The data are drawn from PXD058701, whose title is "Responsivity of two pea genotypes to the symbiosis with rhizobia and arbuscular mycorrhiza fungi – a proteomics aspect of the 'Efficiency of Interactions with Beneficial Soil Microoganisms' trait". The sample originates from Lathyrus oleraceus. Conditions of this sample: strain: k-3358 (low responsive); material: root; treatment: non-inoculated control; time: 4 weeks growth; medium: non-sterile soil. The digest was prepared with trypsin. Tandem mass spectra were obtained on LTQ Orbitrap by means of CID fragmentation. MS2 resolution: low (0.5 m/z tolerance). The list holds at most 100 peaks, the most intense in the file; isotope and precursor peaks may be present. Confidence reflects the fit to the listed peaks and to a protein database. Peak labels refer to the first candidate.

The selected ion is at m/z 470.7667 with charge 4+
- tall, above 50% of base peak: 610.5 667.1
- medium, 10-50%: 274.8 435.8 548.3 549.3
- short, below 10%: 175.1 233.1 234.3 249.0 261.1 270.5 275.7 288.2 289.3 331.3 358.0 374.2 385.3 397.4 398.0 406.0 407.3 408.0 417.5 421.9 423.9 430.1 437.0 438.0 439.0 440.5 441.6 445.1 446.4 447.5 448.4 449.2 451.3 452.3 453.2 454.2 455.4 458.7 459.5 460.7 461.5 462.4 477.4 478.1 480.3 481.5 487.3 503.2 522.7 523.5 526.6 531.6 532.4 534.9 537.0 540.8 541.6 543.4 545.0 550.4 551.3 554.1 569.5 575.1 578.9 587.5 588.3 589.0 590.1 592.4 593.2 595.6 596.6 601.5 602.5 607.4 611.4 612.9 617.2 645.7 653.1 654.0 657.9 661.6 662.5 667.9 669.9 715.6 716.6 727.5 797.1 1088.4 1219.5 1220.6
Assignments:
y2 +LR	288.2
y3 +Y	451.3
y4 +P	548.3
y4++	274.8
y13+++	540.8
b10++	610.5
b11++ +I	667.1
b11+++	445.1
b12++ +P	715.6
b10-H2O++	601.5
y3 iso1	452.3
y4 iso1	549.3
First choice: LFLLEHHDTIIPYLR, probability 0.90
Chemical formula: C90H138N22O22; Theoretical neutral mass: 1879.0356 Da; Precursor error: +1.1 ppm; Protein: Lipoxygenase (KIW84_045830, A0A9D4XK01); Order not shown by the fragments: L1-F2, L3-I10, L14-R15